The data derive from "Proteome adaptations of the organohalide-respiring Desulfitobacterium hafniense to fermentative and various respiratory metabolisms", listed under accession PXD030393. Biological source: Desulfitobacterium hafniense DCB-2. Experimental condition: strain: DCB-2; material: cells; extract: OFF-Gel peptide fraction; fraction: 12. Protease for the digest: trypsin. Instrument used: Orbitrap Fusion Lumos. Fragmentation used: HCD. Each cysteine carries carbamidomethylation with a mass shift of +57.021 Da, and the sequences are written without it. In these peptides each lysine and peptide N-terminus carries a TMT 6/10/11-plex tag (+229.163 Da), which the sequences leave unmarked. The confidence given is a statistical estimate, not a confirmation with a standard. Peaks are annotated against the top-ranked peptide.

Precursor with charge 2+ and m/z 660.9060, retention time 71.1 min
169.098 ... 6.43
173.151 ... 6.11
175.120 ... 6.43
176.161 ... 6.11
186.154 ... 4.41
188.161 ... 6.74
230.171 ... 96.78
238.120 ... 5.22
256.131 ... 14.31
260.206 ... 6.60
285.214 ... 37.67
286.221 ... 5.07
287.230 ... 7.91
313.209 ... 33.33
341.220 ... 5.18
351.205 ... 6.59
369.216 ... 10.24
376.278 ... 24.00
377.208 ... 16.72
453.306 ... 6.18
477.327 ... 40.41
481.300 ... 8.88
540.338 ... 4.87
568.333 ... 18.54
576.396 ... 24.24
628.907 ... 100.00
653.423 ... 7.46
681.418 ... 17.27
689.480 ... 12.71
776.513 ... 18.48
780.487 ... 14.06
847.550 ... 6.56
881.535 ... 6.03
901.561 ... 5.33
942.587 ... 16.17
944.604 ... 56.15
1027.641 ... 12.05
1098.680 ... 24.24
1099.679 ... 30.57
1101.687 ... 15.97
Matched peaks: y1 +K = 376.278, y2 +T = 477.327, y3 +V = 576.396, y4 +L = 689.480, y5 +S = 776.513, y6 +A = 847.550, y7 +P = 944.604, b1 +M[+15.9949] = 377.208, b3-CH4SO = 481.300, b4-CH4SO = 568.333, b5-CH4SO = 681.418, b6-CH4SO = 780.487, b7-CH4SO = 881.535, p-CH4SO 2+ = 628.907, int PAS-H2O = 238.120, int PAS = 256.131, int PASL = 369.216, whole tag = 230.171
ID: M[+15.9949]PASLVTK (confidence 99%)
Precursor mass error: +6.5 ppm
Backbone bonds with an ion: 7 of 7
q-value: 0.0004
Source protein: Aldo/keto reductase (Dhaf_2587, B8FVA5)
Residues: 76-83
Order not shown by the fragments: none